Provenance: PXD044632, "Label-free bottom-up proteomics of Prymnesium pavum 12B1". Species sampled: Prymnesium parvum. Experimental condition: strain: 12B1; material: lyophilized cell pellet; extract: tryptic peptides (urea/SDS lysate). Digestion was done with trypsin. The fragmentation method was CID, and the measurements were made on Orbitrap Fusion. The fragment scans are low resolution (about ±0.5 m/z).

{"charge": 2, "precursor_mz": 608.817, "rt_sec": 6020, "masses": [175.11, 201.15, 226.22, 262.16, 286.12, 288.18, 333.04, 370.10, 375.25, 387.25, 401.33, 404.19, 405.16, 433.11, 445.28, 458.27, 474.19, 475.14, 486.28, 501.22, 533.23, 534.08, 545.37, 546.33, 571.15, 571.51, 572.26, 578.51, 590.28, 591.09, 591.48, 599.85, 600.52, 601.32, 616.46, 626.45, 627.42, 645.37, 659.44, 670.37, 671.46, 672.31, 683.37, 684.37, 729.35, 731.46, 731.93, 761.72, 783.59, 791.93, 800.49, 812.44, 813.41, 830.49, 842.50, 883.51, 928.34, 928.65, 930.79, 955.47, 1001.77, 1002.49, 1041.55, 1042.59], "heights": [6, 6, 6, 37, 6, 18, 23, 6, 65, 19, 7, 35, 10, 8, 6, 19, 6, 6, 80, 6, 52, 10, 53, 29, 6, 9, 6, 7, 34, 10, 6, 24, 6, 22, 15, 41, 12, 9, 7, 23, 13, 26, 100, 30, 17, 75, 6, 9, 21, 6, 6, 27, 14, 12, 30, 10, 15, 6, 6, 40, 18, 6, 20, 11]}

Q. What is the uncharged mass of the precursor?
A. Applying (m/z − 1.00728) × 2 yields 1215.619 Da.

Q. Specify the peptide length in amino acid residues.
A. Peptide length = 11 residues.

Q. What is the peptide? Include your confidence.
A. (pyro)-QQFVDAGLLSR
Assignment confidence: firm

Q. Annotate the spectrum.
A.
| m/z | ion |
|---|---|
| 486.28 | b(4) |
| 731.46 | y(7) |
| 375.25 | y(3) |
| 545.37 | y(5) |
| 955.47 | b(9) |
| 262.16 | y(2) |
| 842.50 | b(8) |
| 672.31 | b(6) |
| 599.85 | p-H2O++ |
| 601.32 | b(5) |
| 387.25 | b(3) |
| 458.27 | a(4) |
| 729.35 | b(7) |
| 616.46 | y(6) |
| 830.49 | y(8) |
| 1042.59 | b(10) |
| 370.10 | b(3)-NH3 |
| 175.11 | y(1) |

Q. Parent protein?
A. EF-hand domain-containing protein (AB1Y20_002671, A0AB34J9Q4), residues 234 to 244.

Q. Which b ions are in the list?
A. b3, b4, b5, b6, b7, b8, b9 and b10.